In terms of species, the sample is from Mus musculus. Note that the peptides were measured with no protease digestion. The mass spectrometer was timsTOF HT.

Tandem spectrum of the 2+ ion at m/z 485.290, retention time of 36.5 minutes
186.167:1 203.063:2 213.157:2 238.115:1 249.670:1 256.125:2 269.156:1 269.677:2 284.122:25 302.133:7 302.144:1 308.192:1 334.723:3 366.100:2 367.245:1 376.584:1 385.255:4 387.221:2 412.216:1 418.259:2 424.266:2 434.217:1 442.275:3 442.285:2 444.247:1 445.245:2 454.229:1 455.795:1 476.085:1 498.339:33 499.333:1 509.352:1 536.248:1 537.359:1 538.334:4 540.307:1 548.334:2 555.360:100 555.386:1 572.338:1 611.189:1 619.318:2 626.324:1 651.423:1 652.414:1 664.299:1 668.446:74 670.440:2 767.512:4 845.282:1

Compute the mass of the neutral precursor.
968.565 Da, the result of (m/z minus 1.00728) times 2.

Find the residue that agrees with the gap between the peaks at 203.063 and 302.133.
With a residue mass of 99.068, valine (V) matches the gap of 99.070.

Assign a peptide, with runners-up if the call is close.
DSVIGPIRL (99%)

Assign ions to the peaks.
498.339  y4
249.670  y4++
555.360  y5
668.446  y6
334.723  y6++
767.512  y7
203.063  b2
302.133  b3
538.334  y5-NH3
651.423  y6-NH3
284.122  b3-H2O
454.229  b5-H2O
213.157  internal VI
367.245  internal PIR
424.266  internal GPIR